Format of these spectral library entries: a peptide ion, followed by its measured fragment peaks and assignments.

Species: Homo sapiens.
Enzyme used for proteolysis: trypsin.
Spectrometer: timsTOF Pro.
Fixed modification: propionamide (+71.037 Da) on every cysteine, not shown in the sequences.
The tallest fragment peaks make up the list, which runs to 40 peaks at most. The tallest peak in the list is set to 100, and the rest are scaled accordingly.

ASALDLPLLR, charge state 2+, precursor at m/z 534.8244
1007.58 = 7
910.57 = 16 = y8
874.50 = 6
841.53 = 6
839.53 = 32 = y7
825.44 = 6
798.53 = 6
771.46 = 11
737.44 = 6
729.49 = 5
726.46 = 91 = y6
726.43 = 8
710.38 = 9
709.42 = 5 = y6-NH3
703.39 = 10
702.41 = 7
690.25 = 7
611.42 = 67 = y5
610.38 = 6
608.77 = 7
595.40 = 6
592.35 = 6
585.33 = 7
568.37 = 6
528.30 = 11
499.34 = 17
498.34 = 100 = y4
481.31 = 17 = y4-NH3
458.22 = 6 = b5
450.13 = 6
427.10 = 7
413.20 = 7
412.72 = 7
397.17 = 17
352.26 = 6
315.20 = 7
306.22 = 7 = y5^2
303.13 = 5
282.11 = 7
281.23 = 6
P(correct): 99%

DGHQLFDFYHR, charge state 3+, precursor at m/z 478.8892
933.43 = 21
884.39 = 30 = y6
814.36 = 16
797.33 = 16
756.24 = 15
738.33 = 29
737.34 = 51 = y5
622.31 = 97 = y4
569.26 = 21
560.25 = 22
554.26 = 20 = y8-H2O^2
551.26 = 66 = b5
545.27 = 15
537.27 = 21
516.26 = 16
502.30 = 15
496.67 = 20
492.22 = 20
476.24 = 17
475.24 = 100 = y3
469.18 = 16
449.09 = 27
443.25 = 17
443.21 = 33
441.21 = 15
438.17 = 21 = b4
435.18 = 17
424.72 = 20
411.16 = 17
410.52 = 20
351.08 = 17
338.13 = 21
324.15 = 16
312.18 = 24 = y2
311.66 = 15 = y4^2
305.14 = 16
295.15 = 19 = y2-NH3
273.17 = 15
255.08 = 19
225.10 = 18
P(correct): 99%

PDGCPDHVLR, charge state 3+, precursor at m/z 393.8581
793.42 = 7
790.43 = 5
765.29 = 5
736.41 = 100 = y6
719.38 = 11 = y6-NH3
718.40 = 11 = y6-H2O
682.34 = 4
680.34 = 24
663.31 = 5
639.36 = 29 = y5
613.28 = 9
567.28 = 4
565.31 = 18
563.25 = 5
562.30 = 9 = int(PDHVL)
534.30 = 4
524.33 = 65 = y4
507.31 = 18 = y4-NH3
498.26 = 7
480.24 = 21
449.21 = 6
421.22 = 10
418.24 = 56
416.16 = 10
402.21 = 6
401.22 = 15
387.27 = 43 = y3
383.15 = 4
368.71 = 10 = y6^2
367.16 = 6
359.71 = 8 = y6-H2O^2
352.16 = 7 = int(DHV)
350.15 = 19 = int(PDH)
332.14 = 5
322.15 = 6
290.15 = 25
288.21 = 12 = y2
283.16 = 16
276.17 = 4
273.12 = 6
P(correct): 99%